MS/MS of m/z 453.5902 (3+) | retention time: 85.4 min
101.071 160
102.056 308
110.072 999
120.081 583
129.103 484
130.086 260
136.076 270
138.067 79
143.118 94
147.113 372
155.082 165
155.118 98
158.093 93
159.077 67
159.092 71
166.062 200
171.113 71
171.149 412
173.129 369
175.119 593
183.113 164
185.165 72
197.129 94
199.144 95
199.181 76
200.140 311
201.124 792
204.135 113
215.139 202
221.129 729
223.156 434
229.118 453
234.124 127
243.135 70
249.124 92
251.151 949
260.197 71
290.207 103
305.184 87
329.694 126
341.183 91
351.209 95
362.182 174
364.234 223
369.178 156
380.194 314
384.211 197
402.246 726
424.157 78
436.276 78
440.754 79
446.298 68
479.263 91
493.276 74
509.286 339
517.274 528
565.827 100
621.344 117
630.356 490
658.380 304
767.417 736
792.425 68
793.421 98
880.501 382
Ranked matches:
  VELHLHLDGAVR, 99%
Modified residues: none | Formula: C60H99N19O17 | Calculated monoisotopic mass: 1357.7466 Da | Error: +1.6 ppm | Explained intensity: 58% | Bonds covered: 8 of 11 | Protein: adenosine deaminase (adah-1, H2KYI5) | Residues: 52-63 | Order taken from the database: V1-E2, G9-V11
Fragment assignments: {"110.072": "immonium H", "251.151": "int(LH)", "201.124": "a2", "767.417": "y7", "402.246": "y4", "175.119": "y1", "517.274": "y5", "630.356": "y6", "229.118": "b2", "223.156": "int(LH-CO)", "880.501": "y8", "509.286": "y9++", "380.194": "int(ELH)", "102.056": "immonium E", "364.234": "int(LHL)", "215.139": "int(EL-CO)", "384.211": "y7++", "362.182": "int(ELH-H2O)", "621.344": "y11-H2O++", "565.827": "y10++", "143.118": "int(AV-CO)", "158.093": "y1-NH3", "479.263": "b4", "440.754": "y8++", "493.276": "int(ELHL)", "171.113": "int(AV)", "243.135": "int(EL)"}

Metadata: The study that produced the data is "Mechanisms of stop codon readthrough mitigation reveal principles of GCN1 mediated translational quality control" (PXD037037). Species listed for the study: Caenorhabditis elegans and Homo sapiens. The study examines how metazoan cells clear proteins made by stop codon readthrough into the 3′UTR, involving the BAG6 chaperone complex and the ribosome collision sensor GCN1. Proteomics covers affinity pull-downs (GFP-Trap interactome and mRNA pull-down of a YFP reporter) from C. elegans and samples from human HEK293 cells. Proteolytic enzyme: trypsin. Fragmentation was carried out by HCD, with Q Exactive HF as the instrument.